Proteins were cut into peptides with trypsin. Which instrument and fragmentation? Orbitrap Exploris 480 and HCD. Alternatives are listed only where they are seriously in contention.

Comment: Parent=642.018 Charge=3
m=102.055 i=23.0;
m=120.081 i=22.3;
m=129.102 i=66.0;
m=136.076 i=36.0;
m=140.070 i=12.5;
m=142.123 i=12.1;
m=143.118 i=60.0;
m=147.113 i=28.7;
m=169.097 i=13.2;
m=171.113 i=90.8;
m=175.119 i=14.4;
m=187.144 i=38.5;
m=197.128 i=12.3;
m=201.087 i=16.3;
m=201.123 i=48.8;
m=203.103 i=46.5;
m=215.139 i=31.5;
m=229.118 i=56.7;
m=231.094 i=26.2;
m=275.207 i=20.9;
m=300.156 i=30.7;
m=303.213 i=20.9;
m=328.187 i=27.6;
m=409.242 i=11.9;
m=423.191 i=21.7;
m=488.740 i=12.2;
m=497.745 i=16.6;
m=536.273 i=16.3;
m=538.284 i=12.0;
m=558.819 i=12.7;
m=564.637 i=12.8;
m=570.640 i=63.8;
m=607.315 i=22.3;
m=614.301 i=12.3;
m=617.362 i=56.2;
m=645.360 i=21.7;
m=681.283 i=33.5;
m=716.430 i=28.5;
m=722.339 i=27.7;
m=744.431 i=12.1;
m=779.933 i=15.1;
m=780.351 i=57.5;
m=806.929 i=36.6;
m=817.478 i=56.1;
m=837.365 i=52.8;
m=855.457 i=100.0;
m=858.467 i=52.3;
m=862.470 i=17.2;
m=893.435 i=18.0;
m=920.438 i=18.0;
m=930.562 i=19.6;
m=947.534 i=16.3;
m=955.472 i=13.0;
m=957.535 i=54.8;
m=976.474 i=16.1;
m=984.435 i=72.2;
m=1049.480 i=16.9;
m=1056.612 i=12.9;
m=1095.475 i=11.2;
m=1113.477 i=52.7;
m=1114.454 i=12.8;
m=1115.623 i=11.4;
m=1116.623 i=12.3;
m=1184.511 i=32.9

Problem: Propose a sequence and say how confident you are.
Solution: ITPPGDAENVLTVGAVDKK (0.99)

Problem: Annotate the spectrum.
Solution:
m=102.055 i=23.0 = immonium E;
m=120.081 i=22.3 = unassigned;
m=129.102 i=66.0 = y_1-H2O;
m=136.076 i=36.0 = unassigned;
m=140.070 i=12.5 = unassigned;
m=142.123 i=12.1 = unassigned;
m=143.118 i=60.0 = unassigned;
m=147.113 i=28.7 = y_1;
m=169.097 i=13.2 = unassigned;
m=171.113 i=90.8 = unassigned;
m=175.119 i=14.4 = unassigned;
m=187.144 i=38.5 = a_2;
m=197.128 i=12.3 = b_2-H2O;
m=201.087 i=16.3 = unassigned;
m=201.123 i=48.8 = unassigned;
m=203.103 i=46.5 = unassigned;
m=215.139 i=31.5 = b_2;
m=229.118 i=56.7 = unassigned;
m=231.094 i=26.2 = unassigned;
m=275.207 i=20.9 = y_2;
m=300.156 i=30.7 = unassigned;
m=303.213 i=20.9 = unassigned;
m=328.187 i=27.6 = unassigned;
m=409.242 i=11.9 = b_4;
m=423.191 i=21.7 = unassigned;
m=488.740 i=12.2 = unassigned;
m=497.745 i=16.6 = unassigned;
m=536.273 i=16.3 = unassigned;
m=538.284 i=12.0 = unassigned;
m=558.819 i=12.7 = unassigned;
m=564.637 i=12.8 = unassigned;
m=570.640 i=63.8 = y_17^3+;
m=607.315 i=22.3 = unassigned;
m=614.301 i=12.3 = unassigned;
m=617.362 i=56.2 = y_6;
m=645.360 i=21.7 = unassigned;
m=681.283 i=33.5 = unassigned;
m=716.430 i=28.5 = y_7;
m=722.339 i=27.7 = unassigned;
m=744.431 i=12.1 = unassigned;
m=779.933 i=15.1 = unassigned;
m=780.351 i=57.5 = unassigned;
m=806.929 i=36.6 = y_16^2+;
m=817.478 i=56.1 = y_8;
m=837.365 i=52.8 = unassigned;
m=855.457 i=100.0 = y_17^2+;
m=858.467 i=52.3 = unassigned;
m=862.470 i=17.2 = unassigned;
m=893.435 i=18.0 = unassigned;
m=920.438 i=18.0 = unassigned;
m=930.562 i=19.6 = y_9;
m=947.534 i=16.3 = unassigned;
m=955.472 i=13.0 = unassigned;
m=957.535 i=54.8 = unassigned;
m=976.474 i=16.1 = b_10-H2O;
m=984.435 i=72.2 = unassigned;
m=1049.480 i=16.9 = unassigned;
m=1056.612 i=12.9 = unassigned;
m=1095.475 i=11.2 = unassigned;
m=1113.477 i=52.7 = unassigned;
m=1114.454 i=12.8 = unassigned;
m=1115.623 i=11.4 = unassigned;
m=1116.623 i=12.3 = unassigned;
m=1184.511 i=32.9 = unassigned
Likely interfering peptide: VAEFDDALM[Oxidation]EK, 2+, precursor 642.30. Ions: b_2 171.113, b_3 300.156, y_3 423.191, y_4 536.273, y_5 607.315, y_6 722.339, y_7 837.365, y_8 984.435, y_9 1113.477, y_10 1184.511